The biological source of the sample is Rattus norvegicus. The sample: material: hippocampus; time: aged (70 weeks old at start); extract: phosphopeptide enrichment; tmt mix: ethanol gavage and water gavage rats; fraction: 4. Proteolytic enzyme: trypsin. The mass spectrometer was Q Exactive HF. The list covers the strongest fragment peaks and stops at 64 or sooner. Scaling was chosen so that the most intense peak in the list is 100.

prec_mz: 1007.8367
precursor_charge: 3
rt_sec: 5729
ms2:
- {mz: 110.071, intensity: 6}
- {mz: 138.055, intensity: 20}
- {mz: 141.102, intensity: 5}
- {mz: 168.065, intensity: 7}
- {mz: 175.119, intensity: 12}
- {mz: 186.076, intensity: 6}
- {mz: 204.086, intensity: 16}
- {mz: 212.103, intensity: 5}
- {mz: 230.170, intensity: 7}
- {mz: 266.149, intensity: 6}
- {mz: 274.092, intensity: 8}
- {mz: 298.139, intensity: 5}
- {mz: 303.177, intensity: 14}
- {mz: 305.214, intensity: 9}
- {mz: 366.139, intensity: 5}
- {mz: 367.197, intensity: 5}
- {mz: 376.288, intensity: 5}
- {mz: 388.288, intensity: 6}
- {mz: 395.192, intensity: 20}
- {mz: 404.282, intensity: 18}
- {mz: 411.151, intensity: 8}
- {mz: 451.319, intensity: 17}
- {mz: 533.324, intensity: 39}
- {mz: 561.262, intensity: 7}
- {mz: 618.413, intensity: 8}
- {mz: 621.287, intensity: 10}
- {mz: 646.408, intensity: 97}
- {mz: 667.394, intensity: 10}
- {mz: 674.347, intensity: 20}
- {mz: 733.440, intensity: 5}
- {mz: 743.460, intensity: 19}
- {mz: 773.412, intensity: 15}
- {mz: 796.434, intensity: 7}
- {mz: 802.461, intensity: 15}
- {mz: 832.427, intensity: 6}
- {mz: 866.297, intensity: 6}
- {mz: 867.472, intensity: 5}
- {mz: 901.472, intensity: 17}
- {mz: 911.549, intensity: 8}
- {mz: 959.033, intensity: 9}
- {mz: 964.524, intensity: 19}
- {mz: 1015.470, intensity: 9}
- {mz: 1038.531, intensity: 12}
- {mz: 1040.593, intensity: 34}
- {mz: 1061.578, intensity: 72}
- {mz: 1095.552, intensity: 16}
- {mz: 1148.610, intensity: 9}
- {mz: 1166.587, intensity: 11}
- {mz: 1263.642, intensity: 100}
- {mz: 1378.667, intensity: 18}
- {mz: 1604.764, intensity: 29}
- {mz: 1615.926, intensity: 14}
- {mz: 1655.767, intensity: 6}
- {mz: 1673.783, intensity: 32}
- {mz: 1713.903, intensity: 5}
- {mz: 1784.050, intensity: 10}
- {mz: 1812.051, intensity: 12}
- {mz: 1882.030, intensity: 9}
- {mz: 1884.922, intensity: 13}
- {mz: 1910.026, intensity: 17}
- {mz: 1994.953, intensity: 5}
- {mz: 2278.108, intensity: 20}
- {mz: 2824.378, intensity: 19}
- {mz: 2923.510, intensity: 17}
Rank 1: (tmtpro)-VELPPAEPLS(ph)PEDPAGHQVIEEQR
Assignment confidence: 99%
Modified residues: a TMTpro tag on the N-terminus and phosphorylation on S10; Calculated mass: 3020.4817 Da; Matched intensity: 58%; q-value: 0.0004; Protein: Pleckstrin homology-like domain family B member 1 (Phldb1, Q63312); Position in protein: 491-514; Species: Rattus norvegicus; Precursor neutral mass: 3020.488 Da; Residues whose order the peaks leave open: P5-A6, P8-S10, P11-E12
Ions assigned:
110.071,H immonium
175.119,y1+
266.149,internal-PPA
298.139,internal-PAE
303.177,y2+
305.214,tag ion
376.288,a1+
395.192,internal-PPAE
404.282,b1+
533.324,b2+
561.262,y4+
618.413,a3+
646.408,b3+
674.347,y5+
743.460,b4+
773.412,y6+
901.472,y7+
911.549,b6+
1038.531,y8+
1040.593,b7+
1095.552,y9+
1166.587,y10+
1263.642,y11+
1378.667,y12+
1604.764,y14+
1673.783,y15-H3PO4+
2278.108,y21-H3PO4+